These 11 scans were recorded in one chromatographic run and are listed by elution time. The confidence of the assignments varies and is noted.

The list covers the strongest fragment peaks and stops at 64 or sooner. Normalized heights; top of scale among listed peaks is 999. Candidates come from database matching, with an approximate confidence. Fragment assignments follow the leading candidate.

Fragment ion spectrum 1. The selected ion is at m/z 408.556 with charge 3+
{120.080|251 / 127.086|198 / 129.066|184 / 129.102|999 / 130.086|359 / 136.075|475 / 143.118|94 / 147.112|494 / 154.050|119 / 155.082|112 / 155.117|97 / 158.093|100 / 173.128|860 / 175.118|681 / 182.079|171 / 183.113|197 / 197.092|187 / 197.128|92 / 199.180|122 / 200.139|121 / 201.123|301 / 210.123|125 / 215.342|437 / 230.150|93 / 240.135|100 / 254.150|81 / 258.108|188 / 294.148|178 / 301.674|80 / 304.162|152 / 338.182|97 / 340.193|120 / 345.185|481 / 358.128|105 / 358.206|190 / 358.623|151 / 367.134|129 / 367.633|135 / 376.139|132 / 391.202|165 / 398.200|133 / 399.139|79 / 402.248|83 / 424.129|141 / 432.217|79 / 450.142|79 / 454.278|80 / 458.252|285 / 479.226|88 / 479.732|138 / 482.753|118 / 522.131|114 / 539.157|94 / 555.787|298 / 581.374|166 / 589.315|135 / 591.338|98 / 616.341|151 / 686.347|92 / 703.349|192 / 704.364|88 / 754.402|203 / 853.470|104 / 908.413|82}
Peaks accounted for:
ion	m/z
y1 +K	147.112
y3 +H[Carbamidomethyl]L	454.278
y4 +H	591.338
y5 +Y	754.402
y6 +V	853.470
y9^2 +GAE	555.787
y1-H2O	129.102
y1-NH3	130.086
y7-H2O^2	482.753
a2	143.118
Imm-Y	136.075
Possible peptides: {"IGAEVYHH[Carbamidomethyl]LK": "70%", "other": "30%"}
Neutral mass: 1222.646 Da

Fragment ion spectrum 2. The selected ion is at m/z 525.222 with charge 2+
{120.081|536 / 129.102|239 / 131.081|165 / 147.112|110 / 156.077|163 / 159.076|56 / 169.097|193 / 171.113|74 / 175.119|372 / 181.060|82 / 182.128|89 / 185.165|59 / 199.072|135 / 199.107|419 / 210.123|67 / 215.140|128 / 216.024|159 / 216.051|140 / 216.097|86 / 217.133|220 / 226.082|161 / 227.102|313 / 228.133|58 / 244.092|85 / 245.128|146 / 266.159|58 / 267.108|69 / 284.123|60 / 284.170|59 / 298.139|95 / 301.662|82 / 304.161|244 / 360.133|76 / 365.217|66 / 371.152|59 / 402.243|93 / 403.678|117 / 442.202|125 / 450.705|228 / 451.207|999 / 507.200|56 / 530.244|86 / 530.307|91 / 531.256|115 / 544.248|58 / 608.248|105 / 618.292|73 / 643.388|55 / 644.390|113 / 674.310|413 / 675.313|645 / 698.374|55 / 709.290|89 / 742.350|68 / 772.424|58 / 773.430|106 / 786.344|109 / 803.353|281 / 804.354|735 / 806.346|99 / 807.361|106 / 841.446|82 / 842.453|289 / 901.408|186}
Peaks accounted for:
ion	m/z
y1 +H	156.077
y3 +M[Oxidation]G	360.133
y4 +F	507.200
y5 +T	608.248
y6 +T	709.290
y7 +P	806.346
y7^2	403.678
b2 +EN	244.092
y5-CH4SO	544.248
y7-CH4SO	742.350
b2-H2O	226.082
a2	216.097
Imm-F	120.081
Possible peptides: {"ENPTTFM[Oxidation]GH": "90%"}
Monoisotopic mass: 1048.4284 Da
Organism: Mus musculus
Neutral mass: 1048.429 Da
Stretches of unproven order: E1-N2, M7-G8

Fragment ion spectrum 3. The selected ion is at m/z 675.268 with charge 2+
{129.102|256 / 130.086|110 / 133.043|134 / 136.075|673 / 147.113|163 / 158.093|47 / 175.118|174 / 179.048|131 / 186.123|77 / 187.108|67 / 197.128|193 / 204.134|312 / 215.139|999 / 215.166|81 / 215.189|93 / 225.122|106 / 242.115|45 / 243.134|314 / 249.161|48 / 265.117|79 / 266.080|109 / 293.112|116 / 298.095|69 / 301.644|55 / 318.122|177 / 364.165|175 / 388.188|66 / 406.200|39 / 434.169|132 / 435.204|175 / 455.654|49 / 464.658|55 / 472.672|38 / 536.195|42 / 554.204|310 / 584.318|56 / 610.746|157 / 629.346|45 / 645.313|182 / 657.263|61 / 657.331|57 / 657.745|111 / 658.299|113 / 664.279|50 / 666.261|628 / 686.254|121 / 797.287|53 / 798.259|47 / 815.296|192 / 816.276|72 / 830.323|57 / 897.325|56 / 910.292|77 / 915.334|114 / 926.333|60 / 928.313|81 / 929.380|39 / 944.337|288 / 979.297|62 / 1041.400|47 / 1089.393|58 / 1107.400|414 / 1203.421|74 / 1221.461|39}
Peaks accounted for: no assignments
Possible peptides: no reliable match
Neutral mass: 1348.521 Da

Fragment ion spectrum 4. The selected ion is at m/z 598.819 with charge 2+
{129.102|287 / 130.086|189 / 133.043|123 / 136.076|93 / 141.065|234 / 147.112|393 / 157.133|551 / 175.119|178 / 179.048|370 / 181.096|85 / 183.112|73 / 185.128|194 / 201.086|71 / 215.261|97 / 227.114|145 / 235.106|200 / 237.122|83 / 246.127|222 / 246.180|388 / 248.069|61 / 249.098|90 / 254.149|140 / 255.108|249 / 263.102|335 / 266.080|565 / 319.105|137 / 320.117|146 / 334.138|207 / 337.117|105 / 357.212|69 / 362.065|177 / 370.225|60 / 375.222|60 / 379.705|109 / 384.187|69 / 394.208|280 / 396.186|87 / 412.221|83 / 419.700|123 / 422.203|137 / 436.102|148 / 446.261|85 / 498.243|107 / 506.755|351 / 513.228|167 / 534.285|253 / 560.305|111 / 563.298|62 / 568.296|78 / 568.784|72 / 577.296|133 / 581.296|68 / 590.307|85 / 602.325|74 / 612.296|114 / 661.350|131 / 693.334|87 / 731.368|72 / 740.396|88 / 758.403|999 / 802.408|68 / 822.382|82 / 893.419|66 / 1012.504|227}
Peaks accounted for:
ion	m/z
y1 +K	147.112
y2 +V	246.180
y3 +E	375.222
y4 +A	446.261
y5 +N	560.305
y6 +T	661.350
y7 +P	758.403
y7^2	379.705
y10 +GT[Dehydrated]N	1012.504
y10^2	506.755
y11^2 +L	563.298
b2 +AL	185.128
y1-H2O	129.102
y1-NH3	130.086
y3-H2O	357.212
y7-H2O	740.396
y10-NH3^2	498.243
b5-NH3	422.203
a2	157.133
prec-NH3^2	590.307
internal LGT[Dehydrated]	254.149
internal GT[Dehydrated]N	255.108
internal PTNA	384.187
internal T[Dehydrated]NPT	396.186
internal PTNAE	513.228
internal PTNAEV	612.296
Possible peptides: {"ALGT[Dehydrated]NPTNAEVK": "85%", "other": "15%"}
Monoisotopic mass: 1195.6197 Da
Organism: Mus musculus
Neutral mass: 1195.623 Da
Stretches of unproven order: G3-N5

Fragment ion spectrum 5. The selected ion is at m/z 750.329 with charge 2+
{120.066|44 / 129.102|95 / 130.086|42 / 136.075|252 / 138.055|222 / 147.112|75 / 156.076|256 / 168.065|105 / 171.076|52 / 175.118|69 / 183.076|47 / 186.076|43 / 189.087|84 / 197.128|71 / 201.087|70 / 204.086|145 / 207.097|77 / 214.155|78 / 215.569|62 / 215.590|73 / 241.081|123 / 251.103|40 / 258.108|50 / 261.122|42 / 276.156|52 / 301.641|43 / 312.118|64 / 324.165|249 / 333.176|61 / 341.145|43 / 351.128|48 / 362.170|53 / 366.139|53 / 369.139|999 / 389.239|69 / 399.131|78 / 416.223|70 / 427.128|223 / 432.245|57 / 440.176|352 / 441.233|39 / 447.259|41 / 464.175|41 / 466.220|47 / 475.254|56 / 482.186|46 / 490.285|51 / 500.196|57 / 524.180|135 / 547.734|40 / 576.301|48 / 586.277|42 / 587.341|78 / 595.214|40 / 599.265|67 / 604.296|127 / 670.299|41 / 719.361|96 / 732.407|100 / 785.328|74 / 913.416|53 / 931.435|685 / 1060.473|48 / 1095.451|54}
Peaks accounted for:
ion	m/z
y1 +K	147.112
y3 +AD	333.176
y4 +V	432.245
y7 +GTE	719.361
y9 +PD	931.435
y9^2	466.220
y10 +E	1060.473
b2 +EE[Dehydrated]	241.081
b3 +Q	369.139
b4 +A	440.176
y1-H2O	129.102
y1-NH3	130.086
y9-H2O	913.416
b3-H2O	351.128
a3	341.145
internal PDGTE	500.196
internal PDGTEV	599.265
Possible peptides: {"EE[Dehydrated]QAEPDGTEVADK": "45%", "E[Dehydrated]EQAEPDGTEVADK": "45%"}
Neutral mass: 1498.643 Da

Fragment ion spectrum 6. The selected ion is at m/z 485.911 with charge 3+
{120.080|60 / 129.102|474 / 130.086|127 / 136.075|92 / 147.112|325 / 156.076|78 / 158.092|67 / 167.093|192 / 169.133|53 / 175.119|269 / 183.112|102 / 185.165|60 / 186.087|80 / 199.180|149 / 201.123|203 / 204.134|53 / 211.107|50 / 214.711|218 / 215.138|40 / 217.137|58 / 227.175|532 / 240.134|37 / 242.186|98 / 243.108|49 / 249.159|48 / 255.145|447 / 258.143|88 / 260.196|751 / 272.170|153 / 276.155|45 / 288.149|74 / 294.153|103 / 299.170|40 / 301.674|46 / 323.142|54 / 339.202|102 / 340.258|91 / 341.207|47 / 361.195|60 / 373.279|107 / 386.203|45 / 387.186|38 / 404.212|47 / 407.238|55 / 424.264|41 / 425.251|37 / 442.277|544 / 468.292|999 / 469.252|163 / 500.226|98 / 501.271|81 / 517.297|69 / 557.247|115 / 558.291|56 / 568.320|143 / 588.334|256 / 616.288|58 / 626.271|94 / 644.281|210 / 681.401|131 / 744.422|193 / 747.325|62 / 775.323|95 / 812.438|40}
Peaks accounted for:
ion	m/z
y1 +K	147.112
y3 +H[Carbamidomethyl]Q	469.252
y4 +V	568.320
y5 +L	681.401
y5^2	341.207
y6 +M	812.438
b2 +RM	288.149
b4 +PD	500.226
b5 +G	557.247
b6 +S	644.281
b7 +M	775.323
y1-H2O	129.102
y1-NH3	130.086
y2-NH3	258.143
y4-NH3^2	276.155
b6-H2O	626.271
a6	616.288
a7	747.325
Possible peptides: {"RMPDGSMLVH[Carbamidomethyl]QK": "75%", "other": "25%"}
Neutral mass: 1454.711 Da

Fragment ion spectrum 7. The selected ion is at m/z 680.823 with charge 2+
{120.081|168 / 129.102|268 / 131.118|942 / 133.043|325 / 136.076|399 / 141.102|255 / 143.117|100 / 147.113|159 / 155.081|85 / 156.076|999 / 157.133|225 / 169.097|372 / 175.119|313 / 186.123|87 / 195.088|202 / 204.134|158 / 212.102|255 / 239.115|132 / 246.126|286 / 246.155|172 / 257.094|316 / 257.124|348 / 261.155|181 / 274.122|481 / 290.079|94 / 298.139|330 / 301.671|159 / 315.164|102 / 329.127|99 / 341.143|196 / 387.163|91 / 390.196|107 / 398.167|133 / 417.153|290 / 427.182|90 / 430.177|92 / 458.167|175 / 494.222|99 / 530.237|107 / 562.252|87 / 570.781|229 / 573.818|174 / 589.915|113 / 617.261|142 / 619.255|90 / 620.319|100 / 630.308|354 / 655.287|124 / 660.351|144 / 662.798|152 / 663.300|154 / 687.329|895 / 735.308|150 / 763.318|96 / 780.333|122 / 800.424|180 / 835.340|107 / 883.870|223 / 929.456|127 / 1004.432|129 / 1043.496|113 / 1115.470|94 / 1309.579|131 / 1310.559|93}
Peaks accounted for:
ion	m/z
y1 +K	147.113
y2 +G	204.134
y3 +E[Carbamidomethyl]	390.196
y6 +PAE	687.329
y8 +EL	929.456
y9 +N	1043.496
y10^2 +P	570.781
y1-H2O	129.102
y2-H2O	186.123
Imm-Y	136.076
Possible peptides: {"YGPNELPAEE[Carbamidomethyl]GK": "45%", "YGPNELPAE[Carbamidomethyl]EGK": "20%", "other": "35%"}
Neutral mass: 1359.631 Da

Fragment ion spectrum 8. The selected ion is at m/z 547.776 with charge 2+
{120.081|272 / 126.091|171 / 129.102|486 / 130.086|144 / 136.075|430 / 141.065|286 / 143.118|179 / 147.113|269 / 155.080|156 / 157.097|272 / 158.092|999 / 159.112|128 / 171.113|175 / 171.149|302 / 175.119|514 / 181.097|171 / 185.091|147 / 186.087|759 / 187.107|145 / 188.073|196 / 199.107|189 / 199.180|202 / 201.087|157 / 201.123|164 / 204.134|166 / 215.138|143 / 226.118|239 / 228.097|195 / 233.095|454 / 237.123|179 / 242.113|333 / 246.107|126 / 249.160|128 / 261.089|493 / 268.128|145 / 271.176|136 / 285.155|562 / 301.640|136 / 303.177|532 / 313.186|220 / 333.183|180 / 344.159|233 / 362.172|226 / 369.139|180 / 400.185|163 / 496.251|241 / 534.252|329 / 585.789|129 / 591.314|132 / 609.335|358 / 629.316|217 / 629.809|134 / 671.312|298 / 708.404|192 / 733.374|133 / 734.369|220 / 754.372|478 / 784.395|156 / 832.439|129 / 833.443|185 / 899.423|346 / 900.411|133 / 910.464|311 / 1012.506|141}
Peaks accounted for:
ion	m/z
y1 +R	175.119
y5	591.314
y6 +Y	754.372
y8 +GV	910.464
b2 +SP	185.091
b3 +G	242.113
y1-NH3	158.092
a2	157.097
Imm-Y	136.075
Possible peptides: {"SPGVYELSSR": "98%"}
Monoisotopic mass: 1093.5404 Da
Neutral mass: 1093.537 Da
Stretches of unproven order: S1-P2, E6-S9

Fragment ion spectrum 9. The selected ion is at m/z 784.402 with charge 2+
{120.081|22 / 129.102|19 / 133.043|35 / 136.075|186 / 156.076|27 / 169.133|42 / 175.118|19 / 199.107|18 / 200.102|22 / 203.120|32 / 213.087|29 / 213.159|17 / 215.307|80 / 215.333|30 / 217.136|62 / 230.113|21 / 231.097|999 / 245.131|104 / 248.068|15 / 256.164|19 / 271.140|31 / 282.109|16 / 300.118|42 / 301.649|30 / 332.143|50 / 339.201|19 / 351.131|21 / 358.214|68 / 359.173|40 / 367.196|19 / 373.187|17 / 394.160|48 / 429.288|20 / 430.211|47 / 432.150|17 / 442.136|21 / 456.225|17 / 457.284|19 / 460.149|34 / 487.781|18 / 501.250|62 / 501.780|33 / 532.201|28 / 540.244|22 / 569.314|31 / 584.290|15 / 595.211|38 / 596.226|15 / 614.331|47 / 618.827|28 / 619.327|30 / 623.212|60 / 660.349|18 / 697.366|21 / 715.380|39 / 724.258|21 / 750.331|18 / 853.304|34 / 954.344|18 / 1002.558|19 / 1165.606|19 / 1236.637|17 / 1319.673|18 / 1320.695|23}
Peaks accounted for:
ion	m/z
y2 +PD	231.097
y3 +T	332.143
b2 +LM	245.131
b3 +L	358.214
b4 +V	457.284
b9	1002.558
b9^2	501.780
b10 +Y	1165.606
b11 +A	1236.637
b11^2	618.827
y2-H2O	213.087
b12-H2O	1319.673
b12-H2O^2	660.349
a2	217.136
a4	429.288
internal TP	199.107
internal LV	213.159
Imm-Y	136.075
b11^2+i	619.327
Possible peptides: {"LMLVLHGTHYATPD": "99%"}
Monoisotopic mass: 1566.7864 Da
Organism: Mus musculus
Neutral mass: 1566.789 Da
Stretches of unproven order: L1-M2, L5-H9, P13-D14

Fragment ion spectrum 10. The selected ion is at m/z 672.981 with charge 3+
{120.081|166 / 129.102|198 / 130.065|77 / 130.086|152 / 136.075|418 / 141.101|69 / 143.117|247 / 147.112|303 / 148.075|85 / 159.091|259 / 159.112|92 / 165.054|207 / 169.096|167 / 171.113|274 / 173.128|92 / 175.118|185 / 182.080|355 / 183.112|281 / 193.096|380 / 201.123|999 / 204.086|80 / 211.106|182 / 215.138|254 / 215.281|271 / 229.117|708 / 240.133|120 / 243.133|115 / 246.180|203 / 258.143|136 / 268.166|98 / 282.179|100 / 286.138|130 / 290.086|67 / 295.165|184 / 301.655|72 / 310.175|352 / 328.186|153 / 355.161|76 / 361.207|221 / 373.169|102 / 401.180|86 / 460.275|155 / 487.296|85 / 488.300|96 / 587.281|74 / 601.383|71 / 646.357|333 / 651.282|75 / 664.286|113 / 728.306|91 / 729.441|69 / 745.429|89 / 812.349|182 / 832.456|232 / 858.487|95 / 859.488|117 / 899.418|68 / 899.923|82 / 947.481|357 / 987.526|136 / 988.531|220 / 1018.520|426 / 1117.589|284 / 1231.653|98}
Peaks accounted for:
ion	m/z
y1 +Y	182.080
y2 +L	295.165
b2 +IE	243.133
b12^2	728.306
b14^2 +PA	812.349
a2	215.138
Imm-Y	136.075
Possible peptides: {"IEDMAMM[Oxidation]THLHEPAVLY": "25%", "IEDM[Oxidation]AMMTHLHEPAVLY": "25%", "IEDMAM[Oxidation]MTHLHEPAVLY": "20%", "other": "30%"}
Neutral mass: 2015.921 Da

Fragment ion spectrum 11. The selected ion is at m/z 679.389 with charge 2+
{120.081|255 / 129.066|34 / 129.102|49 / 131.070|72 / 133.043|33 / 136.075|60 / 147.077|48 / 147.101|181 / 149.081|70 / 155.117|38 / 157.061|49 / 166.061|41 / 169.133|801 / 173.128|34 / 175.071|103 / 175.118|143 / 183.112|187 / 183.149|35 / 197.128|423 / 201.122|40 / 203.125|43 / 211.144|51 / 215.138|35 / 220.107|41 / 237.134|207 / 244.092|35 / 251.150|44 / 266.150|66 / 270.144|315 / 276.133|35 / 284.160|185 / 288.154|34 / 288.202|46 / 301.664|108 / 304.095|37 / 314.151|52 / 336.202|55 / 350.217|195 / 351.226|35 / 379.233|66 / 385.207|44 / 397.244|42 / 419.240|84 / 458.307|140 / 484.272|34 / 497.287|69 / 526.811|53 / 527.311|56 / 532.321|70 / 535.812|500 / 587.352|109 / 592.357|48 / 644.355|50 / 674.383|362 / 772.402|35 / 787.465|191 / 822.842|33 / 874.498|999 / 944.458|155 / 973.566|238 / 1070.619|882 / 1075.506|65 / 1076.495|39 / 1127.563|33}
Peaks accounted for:
ion	m/z
y1 +R	175.118
y2 +L	288.202
y4 +GL	458.307
y5 +E	587.352
y6 +S	674.383
y7 +L	787.465
y8 +S	874.498
y9 +V	973.566
y10 +P	1070.619
y10^2	535.812
y11^2 +L	592.357
b2 +SS	175.071
b3 +L	288.154
b4 +P	385.207
b5 +V	484.272
y10-H2O^2	526.811
b2-H2O	157.061
b3-H2O	270.144
a2	147.077
internal PV-CO	169.133
internal SL-CO	173.128
internal SL-H2O	183.112
internal LP-CO	183.149
internal PV	197.128
internal SL	201.122
internal LP	211.144
internal PVS-H2O	266.150
internal PVS	284.160
internal SLPV	397.244
y10-H2O^2+i	527.311
Possible peptides: {"SSLPVSLSEGLLR": "99%"}
Monoisotopic mass: 1356.7613 Da
Organism: Mus musculus
Neutral mass: 1356.763 Da
Stretches of unproven order: G10-L11

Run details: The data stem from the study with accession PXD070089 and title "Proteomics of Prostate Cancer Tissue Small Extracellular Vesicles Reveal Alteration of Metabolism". The sample comes from Mus musculus. Experimental condition: material: prostate tissue small extracellular vesicles; extract: ultracentrifugation with iodixanol density cushion. Protease used: trypsin. Spectra from Q Exactive HF, fragmentation method HCD.